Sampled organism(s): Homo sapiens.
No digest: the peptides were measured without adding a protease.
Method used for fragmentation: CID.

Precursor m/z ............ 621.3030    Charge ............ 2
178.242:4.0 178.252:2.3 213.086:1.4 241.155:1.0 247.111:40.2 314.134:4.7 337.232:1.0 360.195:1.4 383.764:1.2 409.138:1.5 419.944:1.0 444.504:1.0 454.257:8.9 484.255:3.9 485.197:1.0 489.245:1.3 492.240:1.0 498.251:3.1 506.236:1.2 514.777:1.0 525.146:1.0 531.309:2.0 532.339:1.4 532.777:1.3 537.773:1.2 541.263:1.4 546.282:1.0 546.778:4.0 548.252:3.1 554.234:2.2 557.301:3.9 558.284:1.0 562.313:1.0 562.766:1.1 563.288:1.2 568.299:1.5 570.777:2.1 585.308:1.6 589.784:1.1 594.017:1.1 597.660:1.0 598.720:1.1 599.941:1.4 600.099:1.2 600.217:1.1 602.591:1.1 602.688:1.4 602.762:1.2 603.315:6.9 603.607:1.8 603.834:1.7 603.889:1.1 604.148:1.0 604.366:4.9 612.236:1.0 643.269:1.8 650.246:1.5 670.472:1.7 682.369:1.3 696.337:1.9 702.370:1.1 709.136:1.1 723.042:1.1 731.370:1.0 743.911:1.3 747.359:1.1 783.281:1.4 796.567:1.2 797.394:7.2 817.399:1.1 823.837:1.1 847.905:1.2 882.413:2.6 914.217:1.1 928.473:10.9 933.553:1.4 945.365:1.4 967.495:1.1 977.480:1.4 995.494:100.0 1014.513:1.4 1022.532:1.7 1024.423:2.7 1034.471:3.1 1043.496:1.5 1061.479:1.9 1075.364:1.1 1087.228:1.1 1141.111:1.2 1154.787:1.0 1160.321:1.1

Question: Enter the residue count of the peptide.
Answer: The peptide is 10 residues long.

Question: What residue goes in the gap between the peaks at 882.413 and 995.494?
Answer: Taking the difference yields 113.081, in agreement with leucine or isoleucine (L/I), residue mass 113.084.

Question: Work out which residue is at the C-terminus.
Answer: M (methionine).

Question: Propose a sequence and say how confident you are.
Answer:
  TPDPERWLPM	99%

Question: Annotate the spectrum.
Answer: [(247.111, "y_2 +PM"), (360.195, "y_3 +L"), (546.282, "y_4 +W"), (702.370, "y_5 +R"), (928.473, "y_7 +PE"), (1043.496, "y_8 +D"), (570.777, "y_9++ +P"), (314.134, "b_3 +TPD"), (696.337, "b_6 +PER"), (882.413, "b_7 +W"), (995.494, "b_8 +L"), (498.251, "b_8++"), (546.778, "b_9++ +P"), (977.480, "b_8-H2O"), (489.245, "b_8-H2O++"), (537.773, "b_9-H2O++"), (967.495, "a_8"), (213.086, "PD internal"), (682.369, "PERWL internal")]

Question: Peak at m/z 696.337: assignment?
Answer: The annotation at m/z 696.337 is b_6, which stands for the first 6 residues (TPDPER), charge 1+.

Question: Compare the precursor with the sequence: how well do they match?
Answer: Theoretical m/z 621.3028; mass error +0.3 ppm.

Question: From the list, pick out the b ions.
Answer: b3, b6, b7, b8 and b9.

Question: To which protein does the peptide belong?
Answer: Signal recognition particle subunit SRP72 (SRP72, O76094), residues 571 to 580.